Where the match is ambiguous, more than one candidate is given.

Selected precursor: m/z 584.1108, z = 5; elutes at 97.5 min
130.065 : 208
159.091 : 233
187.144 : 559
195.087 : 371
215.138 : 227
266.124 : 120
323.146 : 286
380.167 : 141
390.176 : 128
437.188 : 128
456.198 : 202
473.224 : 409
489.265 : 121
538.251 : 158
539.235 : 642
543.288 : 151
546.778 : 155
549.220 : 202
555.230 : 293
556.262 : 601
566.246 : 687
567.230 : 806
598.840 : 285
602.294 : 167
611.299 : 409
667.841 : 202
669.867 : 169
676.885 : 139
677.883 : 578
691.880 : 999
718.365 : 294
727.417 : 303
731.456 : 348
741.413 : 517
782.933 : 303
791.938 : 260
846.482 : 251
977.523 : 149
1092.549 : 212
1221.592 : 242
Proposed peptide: IRDASVTVRPTWVTIEDMDFPRLAK - probable
Modified residues: none | Calculated monoisotopic mass: 2915.5327 Da | Mass error: -5.2 ppm | Backbone bonds with an ion: 10 of 24 | From protein: Eukaryotic translation initiation factor 3 subunit D (LOC113492047, A0A7E5VA16) | Species: Trichoplusia ni | Residues whose order the peaks leave open: I1-S5, V6-T11, F20-K25
Annotation: b12^2 at 691.88 | TI-CO internal at 187.14 | b13^2 at 741.41 | y10^2 at 611.30 | y6 at 731.46 | b14-H2O^2 at 782.93 | y12^2 at 718.37 | b11^2 at 598.84 | b14^2 at 791.94 | y7 at 846.48 | y10 at 1221.59 | imm(W) at 159.09 | TI internal at 215.14 | y9 at 1092.55 | y11^2 at 667.84 | y10-H2O^2 at 602.29 | y9^2 at 546.78 | b5 at 543.29 | y8 at 977.52 | y8^2 at 489.27

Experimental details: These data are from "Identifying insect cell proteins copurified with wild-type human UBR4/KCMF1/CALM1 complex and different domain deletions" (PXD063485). Source species: Trichoplusia ni. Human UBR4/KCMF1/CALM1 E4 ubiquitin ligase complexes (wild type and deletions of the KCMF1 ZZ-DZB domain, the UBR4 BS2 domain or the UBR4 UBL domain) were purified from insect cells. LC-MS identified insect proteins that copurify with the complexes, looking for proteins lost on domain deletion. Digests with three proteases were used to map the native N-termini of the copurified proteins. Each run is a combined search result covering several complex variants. The sample: strain: High Five cells; material: purified recombinant human UBR4/KCMF1/CALM1 complex with copurified insect proteins; extract: HisTrap affinity and size-exclusion purification. Peptides were produced with trypsin as the protease. These are HCD spectra acquired on Orbitrap Exploris 480.